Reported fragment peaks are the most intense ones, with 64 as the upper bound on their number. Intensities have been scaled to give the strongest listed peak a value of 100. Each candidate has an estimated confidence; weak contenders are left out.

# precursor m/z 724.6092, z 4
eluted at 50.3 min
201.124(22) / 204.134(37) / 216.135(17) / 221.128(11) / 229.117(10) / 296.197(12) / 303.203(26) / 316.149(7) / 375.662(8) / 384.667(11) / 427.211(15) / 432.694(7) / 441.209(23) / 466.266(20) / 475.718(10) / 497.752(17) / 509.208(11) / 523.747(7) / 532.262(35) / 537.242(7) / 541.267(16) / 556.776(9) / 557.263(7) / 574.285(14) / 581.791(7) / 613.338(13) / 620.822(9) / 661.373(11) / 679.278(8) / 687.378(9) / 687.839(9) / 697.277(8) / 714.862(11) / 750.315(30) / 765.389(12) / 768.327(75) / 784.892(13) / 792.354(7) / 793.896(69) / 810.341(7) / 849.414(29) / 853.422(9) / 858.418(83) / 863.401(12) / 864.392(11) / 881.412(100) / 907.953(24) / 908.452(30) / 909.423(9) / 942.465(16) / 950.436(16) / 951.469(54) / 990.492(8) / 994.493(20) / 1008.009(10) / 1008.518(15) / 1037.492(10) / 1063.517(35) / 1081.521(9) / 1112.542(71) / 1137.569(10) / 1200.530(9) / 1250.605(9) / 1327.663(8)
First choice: NQHESTALLSVEGTTSKPESWFYVGK, 0.99
Modifications: none
Chemical formula: C129H195N33O43
Intensity explained: 84%
Bonds covered: 16 of 25
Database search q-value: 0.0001
Protein: Large ribosomal subunit protein eL33 (PSYICH_LOCUS9454, A0A9P0GG42)
Residues: 54-79
Species: Psylliodes chrysocephalus
Measured neutral mass: 2894.408 Da
Order taken from the database: N1-E4, S5-A7, P18-W21, G25-K26
Peak assignments:
- internal LS, 201.124
- y2, 204.134
- internal SK, 216.135
- internal VE, 229.117
- y3, 303.203
- internal SVE, 316.149
- b7-H2O²⁺, 375.662
- b7²⁺, 384.667
- b8-NH3²⁺, 432.694
- b8²⁺, 441.209
- y4, 466.266
- b9²⁺, 497.752
- b4, 509.208
- b10-H2O²⁺, 532.262
- b10²⁺, 541.267
- y9²⁺, 556.776
- b11-H2O²⁺, 581.791
- y5, 613.338
- y10²⁺, 620.822
- b6-H2O, 679.278
- y12²⁺, 714.862
- b7-H2O, 750.315
- y13²⁺, 765.389
- b7, 768.327
- y14²⁺, 793.896
- internal PESWFY, 810.341
- y15-H2O²⁺, 849.414
- a8, 853.422
- y15²⁺, 858.418
- b8-H2O, 863.401
- b8-NH3, 864.392
- b8, 881.412
- y16²⁺, 907.953
- y16²⁺ M+1, 908.452
- y17-H2O²⁺, 942.465
- y17²⁺, 951.469
- b9, 994.493
- y18²⁺, 1008.009
- y18²⁺ M+1, 1008.518
- b10-H2O, 1063.517
- b10, 1081.521
- y9, 1112.542
- y11, 1327.663

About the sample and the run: The sample material stems from Psylliodes chrysocephalus. The study asks whether the microRNA pathway regulates obligatory summer dormancy (aestivation) in the cabbage stem flea beetle. Female adults fed dsRNA against Dicer-1 and Drosha, or control dsRNA against GFP, were sampled before aestivation (5 days) and during aestivation (15 days), with controls also at 30 days. Whole-body proteomes were compared by label-free quantification. Sample conditions: material: whole body, adult females (pool of 4). The peptides result from digestion with trypsin. Which instrument and fragmentation? Q Exactive and HCD.